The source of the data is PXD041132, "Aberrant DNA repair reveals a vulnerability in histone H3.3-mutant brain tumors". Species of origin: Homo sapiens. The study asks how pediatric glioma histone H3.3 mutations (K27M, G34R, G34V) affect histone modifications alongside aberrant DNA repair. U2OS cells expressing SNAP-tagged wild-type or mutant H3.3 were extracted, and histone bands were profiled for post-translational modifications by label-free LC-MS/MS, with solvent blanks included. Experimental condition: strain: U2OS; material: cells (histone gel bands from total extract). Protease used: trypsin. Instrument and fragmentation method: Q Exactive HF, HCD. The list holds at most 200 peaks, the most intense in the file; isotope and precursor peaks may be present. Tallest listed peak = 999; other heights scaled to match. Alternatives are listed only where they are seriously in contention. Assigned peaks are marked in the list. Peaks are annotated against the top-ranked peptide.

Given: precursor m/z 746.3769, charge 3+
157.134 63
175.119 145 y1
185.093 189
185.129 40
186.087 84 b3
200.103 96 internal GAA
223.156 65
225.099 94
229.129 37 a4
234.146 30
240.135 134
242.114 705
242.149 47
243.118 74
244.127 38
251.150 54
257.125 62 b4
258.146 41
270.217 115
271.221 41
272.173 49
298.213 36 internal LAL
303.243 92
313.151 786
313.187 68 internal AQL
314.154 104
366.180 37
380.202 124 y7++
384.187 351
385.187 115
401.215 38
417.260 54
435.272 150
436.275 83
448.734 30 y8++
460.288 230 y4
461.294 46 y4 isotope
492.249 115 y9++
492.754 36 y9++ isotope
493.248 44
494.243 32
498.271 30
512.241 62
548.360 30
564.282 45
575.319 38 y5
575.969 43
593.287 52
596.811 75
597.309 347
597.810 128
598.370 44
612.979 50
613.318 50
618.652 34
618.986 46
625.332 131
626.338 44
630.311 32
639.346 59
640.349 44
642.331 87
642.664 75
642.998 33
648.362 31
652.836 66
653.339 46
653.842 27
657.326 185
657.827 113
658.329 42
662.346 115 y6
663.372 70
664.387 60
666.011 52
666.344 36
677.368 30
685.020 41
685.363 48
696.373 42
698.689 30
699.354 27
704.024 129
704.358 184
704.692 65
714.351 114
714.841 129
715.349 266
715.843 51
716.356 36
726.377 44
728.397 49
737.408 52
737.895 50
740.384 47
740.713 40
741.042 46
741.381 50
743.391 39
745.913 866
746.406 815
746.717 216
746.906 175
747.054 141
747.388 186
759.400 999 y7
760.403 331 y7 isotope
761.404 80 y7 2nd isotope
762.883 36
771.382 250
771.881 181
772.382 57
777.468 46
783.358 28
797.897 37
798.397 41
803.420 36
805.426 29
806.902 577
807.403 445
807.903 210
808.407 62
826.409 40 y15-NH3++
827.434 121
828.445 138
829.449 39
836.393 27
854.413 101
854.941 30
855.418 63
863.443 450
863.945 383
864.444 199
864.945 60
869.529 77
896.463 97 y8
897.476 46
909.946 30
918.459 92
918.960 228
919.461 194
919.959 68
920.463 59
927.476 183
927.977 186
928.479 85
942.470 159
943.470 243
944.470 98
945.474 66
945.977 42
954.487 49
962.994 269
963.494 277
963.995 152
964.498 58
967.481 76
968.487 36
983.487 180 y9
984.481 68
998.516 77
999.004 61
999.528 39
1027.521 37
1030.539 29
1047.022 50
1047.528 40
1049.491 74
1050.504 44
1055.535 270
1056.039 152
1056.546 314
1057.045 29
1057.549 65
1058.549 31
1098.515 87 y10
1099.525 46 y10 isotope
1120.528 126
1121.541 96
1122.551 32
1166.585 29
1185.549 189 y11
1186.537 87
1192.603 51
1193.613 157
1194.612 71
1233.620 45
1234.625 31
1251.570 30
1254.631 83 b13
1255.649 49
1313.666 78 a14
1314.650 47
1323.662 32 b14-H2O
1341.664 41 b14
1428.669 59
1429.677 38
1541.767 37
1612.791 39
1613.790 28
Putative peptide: AGGAAQLALDK[Propionyl]SDSHPSDALTR
Est. probability: 0.90
Mods: propionylation on K11
Formula: C93H153N29O35
Calculated monoisotopic mass: 2236.1084 Da
Error: +0.2 ppm
Cleavages seen: 11 of 21
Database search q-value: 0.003
Source protein: Very long-chain specific acyl-CoA dehydrogenase, mitochondrial (ACADVL, P49748)
Protein positions: 41-62
Taxon: Homo sapiens
Observed mass: 2236.109 Da
Cleavage: one end was not made by the enzyme
Order taken from the database: A1-G3, A5-K11, A19-T21